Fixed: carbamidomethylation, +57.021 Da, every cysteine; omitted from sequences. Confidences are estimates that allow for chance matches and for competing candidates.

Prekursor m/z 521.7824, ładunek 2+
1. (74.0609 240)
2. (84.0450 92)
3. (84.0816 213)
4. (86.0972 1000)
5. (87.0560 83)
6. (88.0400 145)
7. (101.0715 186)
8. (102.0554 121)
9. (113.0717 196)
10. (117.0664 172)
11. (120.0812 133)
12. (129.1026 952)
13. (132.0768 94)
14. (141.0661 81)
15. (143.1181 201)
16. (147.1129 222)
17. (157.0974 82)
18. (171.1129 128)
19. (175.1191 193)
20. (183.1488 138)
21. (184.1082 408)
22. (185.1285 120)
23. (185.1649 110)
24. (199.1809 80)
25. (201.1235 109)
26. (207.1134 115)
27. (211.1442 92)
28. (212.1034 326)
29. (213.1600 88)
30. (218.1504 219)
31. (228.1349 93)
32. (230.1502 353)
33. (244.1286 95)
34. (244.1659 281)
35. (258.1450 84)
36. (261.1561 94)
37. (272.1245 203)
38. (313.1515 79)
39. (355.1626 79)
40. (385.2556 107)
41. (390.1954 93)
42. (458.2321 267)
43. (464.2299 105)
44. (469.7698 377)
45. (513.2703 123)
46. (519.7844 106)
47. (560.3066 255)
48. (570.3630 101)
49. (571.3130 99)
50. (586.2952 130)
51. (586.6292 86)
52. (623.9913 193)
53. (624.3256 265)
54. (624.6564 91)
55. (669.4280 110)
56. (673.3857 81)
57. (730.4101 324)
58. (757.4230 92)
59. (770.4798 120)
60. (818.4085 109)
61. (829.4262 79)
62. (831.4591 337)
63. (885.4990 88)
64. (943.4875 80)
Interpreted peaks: 147.1129 -> y_1 | 218.1504 -> y_2 | 390.1954 -> y_4 | 560.3066 -> y_6 | 673.3857 -> y_7 | 730.4101 -> y_8 | 831.4591 -> y_9 | 141.0661 -> b_1 | 212.1034 -> b_2 | 313.1515 -> b_3 | 129.1026 -> y_1-H2O | 201.1235 -> y_2-NH3 | 113.0717 -> a_1 | 184.1082 -> a_2 | 513.2703 -> p-NH3^2 | 228.1349 -> internal GLG | 74.0609 -> T immonium | 84.0816 -> K-NH3 immonium | 86.0972 -> L/I immonium | 87.0560 -> N immonium | 88.0400 -> D immonium
Peptide candidates:
1. (+26)-NATGLGLGDAK 0.85
2. something else 0.15
PTMs: an acetaldehyde adduct on the N-terminus | Explained intensity: 48% | Cleavages seen: 8 of 10 | Stretches of unproven order: G6-L7, G8-D9

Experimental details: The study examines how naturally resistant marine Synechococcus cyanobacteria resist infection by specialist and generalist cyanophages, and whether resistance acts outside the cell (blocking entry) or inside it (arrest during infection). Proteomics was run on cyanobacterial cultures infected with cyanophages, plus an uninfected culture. Experimental condition: organism: Synechococcus; treatment: cyanophage infection. Cleavage enzyme: trypsin. Run on Q Exactive, fragmented with HCD.